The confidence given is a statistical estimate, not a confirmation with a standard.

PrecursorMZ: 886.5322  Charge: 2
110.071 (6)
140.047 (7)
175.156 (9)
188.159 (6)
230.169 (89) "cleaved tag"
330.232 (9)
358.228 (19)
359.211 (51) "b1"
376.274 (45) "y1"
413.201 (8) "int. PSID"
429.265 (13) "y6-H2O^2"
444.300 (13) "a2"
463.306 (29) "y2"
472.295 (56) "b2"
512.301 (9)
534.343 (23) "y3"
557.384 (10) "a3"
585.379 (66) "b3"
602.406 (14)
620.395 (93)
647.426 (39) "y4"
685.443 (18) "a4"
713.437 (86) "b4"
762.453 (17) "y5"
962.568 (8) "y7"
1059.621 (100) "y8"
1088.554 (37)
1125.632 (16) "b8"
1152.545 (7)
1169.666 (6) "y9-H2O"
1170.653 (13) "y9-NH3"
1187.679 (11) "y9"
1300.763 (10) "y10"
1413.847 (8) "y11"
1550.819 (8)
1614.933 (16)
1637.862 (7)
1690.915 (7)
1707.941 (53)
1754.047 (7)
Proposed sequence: (tmt)-ELLQPSIDLASK(tmt) [99%]
PTMs: a TMT 6/10/11-plex tag on the N-terminus and a TMT 6/10/11-plex tag on K12 | Bond coverage: 10 of 11 | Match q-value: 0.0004 | Protein match: Gamma-glutamyltransferase (NEMVEDRAFT_v1g112072, A7SBB1) | Protein positions: 113-124 | Neutral mass: 1771.050 Da | Order taken from the database: S6-I7

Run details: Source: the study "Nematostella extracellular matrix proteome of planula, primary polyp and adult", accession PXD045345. The sample derives from Nematostella vectensis. The proteins underwent trypsin digestion. MS used: Q Exactive.